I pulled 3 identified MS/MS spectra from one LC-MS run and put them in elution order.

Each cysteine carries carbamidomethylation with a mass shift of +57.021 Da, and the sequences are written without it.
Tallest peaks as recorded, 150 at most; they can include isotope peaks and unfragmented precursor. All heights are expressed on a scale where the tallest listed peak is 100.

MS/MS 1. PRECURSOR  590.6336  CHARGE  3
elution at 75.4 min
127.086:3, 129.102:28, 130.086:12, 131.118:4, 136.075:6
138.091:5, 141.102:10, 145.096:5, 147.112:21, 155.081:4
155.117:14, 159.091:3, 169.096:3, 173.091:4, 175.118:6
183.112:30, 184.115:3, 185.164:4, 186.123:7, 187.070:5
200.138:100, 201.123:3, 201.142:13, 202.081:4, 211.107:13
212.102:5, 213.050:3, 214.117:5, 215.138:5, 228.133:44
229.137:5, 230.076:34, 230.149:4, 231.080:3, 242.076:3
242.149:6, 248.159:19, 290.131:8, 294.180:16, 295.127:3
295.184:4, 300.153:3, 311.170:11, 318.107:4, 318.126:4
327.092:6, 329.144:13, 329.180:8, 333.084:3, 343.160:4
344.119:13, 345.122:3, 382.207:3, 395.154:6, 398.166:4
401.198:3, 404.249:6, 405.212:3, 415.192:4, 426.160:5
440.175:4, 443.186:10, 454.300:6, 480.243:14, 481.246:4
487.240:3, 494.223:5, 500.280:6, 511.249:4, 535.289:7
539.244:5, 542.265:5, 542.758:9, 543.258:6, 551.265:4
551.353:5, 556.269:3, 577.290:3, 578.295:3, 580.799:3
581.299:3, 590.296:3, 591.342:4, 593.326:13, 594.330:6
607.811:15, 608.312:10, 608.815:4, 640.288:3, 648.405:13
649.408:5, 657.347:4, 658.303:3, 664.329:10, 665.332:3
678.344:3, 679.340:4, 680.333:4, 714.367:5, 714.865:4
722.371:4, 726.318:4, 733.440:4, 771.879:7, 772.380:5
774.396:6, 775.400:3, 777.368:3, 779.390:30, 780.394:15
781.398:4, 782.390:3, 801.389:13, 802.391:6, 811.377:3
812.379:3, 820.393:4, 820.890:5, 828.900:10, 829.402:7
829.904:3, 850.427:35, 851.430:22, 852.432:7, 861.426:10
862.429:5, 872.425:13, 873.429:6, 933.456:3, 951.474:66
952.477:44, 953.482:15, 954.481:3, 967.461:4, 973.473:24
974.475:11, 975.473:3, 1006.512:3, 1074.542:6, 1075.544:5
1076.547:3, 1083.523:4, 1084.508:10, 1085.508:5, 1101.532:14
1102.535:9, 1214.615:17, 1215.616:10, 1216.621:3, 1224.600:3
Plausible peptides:
1. INDNVLQTAHEMGVTK [very strong]
Calculated mass: 1768.8778 Da | Precursor error: +0.7 ppm | Share of listed intensity explained: 54% | From protein: GDP-L-fucose synthase (GFUS, A0A671VRG1)
Labelled peaks: 200.14 a2, 228.13 b2, 230.08 internal ND, 183.11 internal VT-H2O, 129.10 y1-H2O, 973.47 y9, 147.11 y1, 248.16 y2, 1214.62 y11, 607.81 y11++, 1101.53 y10, 211.11 b2-NH3, 801.39 y7, 872.43 y8, 329.14 internal DNV, 201.14 a2 iso1, 344.12 internal NDN, 130.09 y1-NH3, 974.48 y9 iso1, 608.31 y11++ iso1, 1215.62 y11 iso1, 664.33 y6, 828.90 y15++, 443.19 internal NDNV, 1084.51 y10-NH3, 542.76 y10-NH3++, 1102.54 y10 iso1, 829.40 y15++ iso1, 535.29 y5, 771.88 y14++, 186.12 internal NV-CO, 802.39 y7 iso1, 543.26 y10-NH3++ iso1, 242.15 internal LQ, 873.43 y8 iso1, 404.25 y4, 772.38 y14++ iso1, 714.37 y13++, 229.14 b2 iso1, 542.27 y10-H2O++, 145.10 internal TA-CO, 214.12 internal NV, 1085.51 y10-NH3 iso1, 820.89 y15-NH3++ iso1, 539.24 b5-NH3, 551.27 y10++, 608.82 y11++ iso2, 1083.52 y10-H2O, 343.16 b3, 202.08 internal ND-CO, 173.09 internal TA, 657.35 y12++, 230.15 y2-H2O, 155.08 internal TA-H2O, 440.18 b4-NH3, 714.87 y13++ iso1, 820.39 y15-NH3++, 829.90 y15++ iso2, 487.24 y9++, 975.47 y9 iso2, 401.20 y7++, 231.08 internal ND iso1, 556.27 b5, 345.12 internal NDN iso1, 201.12 internal VT, 665.33 y6 iso1, 184.12 internal VT-H2O iso1, 1216.62 y11 iso2
Apparently also in the isolation window: NLTAGELGEFK, 2+, precursor 589.81. Ions: 294.18 y2, 329.18 b3, 480.24 y4, 593.33 y5, 722.37 y6, 779.39 y7, 850.43 y8, 951.47 y9

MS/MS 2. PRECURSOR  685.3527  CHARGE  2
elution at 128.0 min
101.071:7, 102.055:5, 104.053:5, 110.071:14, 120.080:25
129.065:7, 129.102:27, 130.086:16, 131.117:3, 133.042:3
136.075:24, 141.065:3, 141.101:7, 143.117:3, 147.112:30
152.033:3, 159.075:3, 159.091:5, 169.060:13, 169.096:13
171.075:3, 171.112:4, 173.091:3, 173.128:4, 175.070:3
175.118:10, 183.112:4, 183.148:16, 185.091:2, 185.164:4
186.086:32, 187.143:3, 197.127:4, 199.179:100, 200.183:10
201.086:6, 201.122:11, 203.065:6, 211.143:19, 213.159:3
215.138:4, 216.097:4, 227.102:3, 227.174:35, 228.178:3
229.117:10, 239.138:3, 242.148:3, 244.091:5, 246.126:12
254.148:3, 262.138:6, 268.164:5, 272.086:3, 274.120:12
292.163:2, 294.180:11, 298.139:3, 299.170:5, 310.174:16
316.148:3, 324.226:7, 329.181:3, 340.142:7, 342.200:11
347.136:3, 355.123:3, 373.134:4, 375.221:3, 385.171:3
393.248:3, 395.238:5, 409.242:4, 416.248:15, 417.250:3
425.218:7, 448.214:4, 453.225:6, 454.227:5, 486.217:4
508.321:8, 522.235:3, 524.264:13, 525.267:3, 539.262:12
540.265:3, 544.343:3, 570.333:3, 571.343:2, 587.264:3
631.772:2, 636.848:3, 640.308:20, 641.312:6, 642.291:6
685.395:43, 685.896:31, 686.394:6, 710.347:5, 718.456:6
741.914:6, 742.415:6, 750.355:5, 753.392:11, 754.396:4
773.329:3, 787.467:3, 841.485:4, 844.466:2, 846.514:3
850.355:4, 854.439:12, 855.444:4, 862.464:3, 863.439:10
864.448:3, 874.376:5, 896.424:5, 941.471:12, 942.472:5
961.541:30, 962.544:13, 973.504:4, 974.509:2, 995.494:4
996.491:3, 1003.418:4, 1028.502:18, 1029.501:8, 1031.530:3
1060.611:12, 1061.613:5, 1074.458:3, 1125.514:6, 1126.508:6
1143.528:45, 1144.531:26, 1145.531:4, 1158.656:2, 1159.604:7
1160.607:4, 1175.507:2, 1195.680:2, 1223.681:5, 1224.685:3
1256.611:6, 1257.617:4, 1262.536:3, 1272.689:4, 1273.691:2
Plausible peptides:
1. LLDSSTLTNMFK [very strong]
Calculated mass: 1368.6959 Da | Precursor error: -3.7 ppm | Share of listed intensity explained: 40% | From protein: Proteasome subunit alpha type (LOC115597562, A0A671UPK0)
Labelled peaks: 199.18 a2, 1143.53 y10, 227.17 b2, 147.11 y1, 129.10 y1-H2O, 1144.53 y10 iso1, 120.08 F immonium, 640.31 y5, 1028.50 y9, 130.09 y1-NH3, 941.47 y8, 539.26 y4, 854.44 y7, 342.20 b3, 294.18 y2, 753.39 y6, 200.18 a2 iso1, 1029.50 y9 iso1, 425.22 y3, 1125.51 y10-H2O, 1126.51 y10-H2O iso1, 1256.61 y11, 641.31 y5 iso1, 104.05 M immonium, 942.47 y8 iso1, 855.44 y7 iso1, 1257.62 y11 iso1, 1145.53 y10 iso2, 754.40 y6 iso1, 228.18 b2 iso1, 316.15 internal LDS, 522.24 y4-NH3, 540.27 y4 iso1, 298.14 internal LDS-H2O, 329.18 internal LTN, 347.14 internal TNM

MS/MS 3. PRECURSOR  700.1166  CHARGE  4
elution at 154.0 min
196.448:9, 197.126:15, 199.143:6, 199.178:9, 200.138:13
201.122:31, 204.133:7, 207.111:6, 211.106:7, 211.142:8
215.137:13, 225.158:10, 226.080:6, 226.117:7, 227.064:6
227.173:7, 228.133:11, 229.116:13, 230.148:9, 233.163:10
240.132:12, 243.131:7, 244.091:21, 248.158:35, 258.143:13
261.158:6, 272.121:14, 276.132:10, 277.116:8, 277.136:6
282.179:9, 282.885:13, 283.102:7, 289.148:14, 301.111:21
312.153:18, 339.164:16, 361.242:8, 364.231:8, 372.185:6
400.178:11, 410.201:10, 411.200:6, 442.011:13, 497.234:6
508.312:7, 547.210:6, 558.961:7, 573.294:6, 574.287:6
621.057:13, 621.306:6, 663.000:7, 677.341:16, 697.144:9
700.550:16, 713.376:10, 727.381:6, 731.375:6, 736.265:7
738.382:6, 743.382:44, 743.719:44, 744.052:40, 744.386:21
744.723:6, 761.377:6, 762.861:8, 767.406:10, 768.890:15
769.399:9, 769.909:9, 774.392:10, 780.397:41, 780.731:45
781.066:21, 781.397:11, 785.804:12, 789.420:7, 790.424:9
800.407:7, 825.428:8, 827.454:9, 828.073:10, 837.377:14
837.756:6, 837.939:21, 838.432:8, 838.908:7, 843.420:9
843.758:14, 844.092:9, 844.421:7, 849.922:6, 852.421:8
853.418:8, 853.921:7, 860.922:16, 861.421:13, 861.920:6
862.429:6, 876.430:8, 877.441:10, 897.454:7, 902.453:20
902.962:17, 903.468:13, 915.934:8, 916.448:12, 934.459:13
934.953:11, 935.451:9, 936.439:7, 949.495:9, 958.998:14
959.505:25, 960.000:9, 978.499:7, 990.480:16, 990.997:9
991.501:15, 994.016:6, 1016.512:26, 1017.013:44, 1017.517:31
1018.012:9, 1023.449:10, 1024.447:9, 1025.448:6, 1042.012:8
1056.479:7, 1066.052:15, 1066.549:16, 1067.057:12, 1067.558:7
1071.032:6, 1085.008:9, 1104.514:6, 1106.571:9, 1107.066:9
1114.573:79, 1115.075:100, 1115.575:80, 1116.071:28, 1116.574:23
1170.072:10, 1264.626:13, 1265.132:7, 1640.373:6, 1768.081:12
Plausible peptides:
1. VAVGDQPVDIEHQIREMLMQFITK [strong]
Calculated mass: 2796.4303 Da | Precursor error: +2.5 ppm | Share of listed intensity explained: 45% | From protein: Dynamin-2 (DNM2, A0A671YUL6)
Labelled peaks: 1115.08 y18++ iso1, 1115.58 y18++ iso2, 1114.57 y18++, 743.38 y18+++, 743.72 y18+++ iso1, 1017.01 y16++ iso1, 744.05 y18+++ iso2, 248.16 y2, 1017.52 y16++ iso2, 1116.07 y18++ iso3, 1016.51 y16++, 959.51 y15++ iso1, 837.94 y13++, 744.39 y18+++ iso3, 301.11 internal GDQ, 902.45 y14++, 312.15 internal PVD, 902.96 y14++ iso1, 1066.55 y17++ iso1, 1066.05 y17++, 843.76 y21+++ iso1, 959.00 y15++, 272.12 internal VGD, 1264.63 y21++, 903.47 y14++ iso2, 1067.06 y17++ iso2, 400.18 internal VGDQ, 228.13 internal AVG, 767.41 y6, 1018.01 y16++ iso3, 844.09 y21+++ iso2, 843.42 y21+++, 230.15 y2-H2O, 960.00 y15++ iso2, 361.24 y3, 508.31 y4, 844.42 y21+++ iso3, 1067.56 y17++ iso3, 1265.13 y21++ iso1, 558.96 y13+++

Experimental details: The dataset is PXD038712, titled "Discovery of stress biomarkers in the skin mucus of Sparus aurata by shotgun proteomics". Sampled organism(s): Sparus aurata. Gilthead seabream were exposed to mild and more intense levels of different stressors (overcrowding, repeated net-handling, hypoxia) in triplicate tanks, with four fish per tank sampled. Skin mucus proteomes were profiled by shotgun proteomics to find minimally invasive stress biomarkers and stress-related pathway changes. Recorded for this sample: material: skin mucus; treatment: hypoxia. Proteins were digested with trypsin. Note that the instrument was Q Exactive.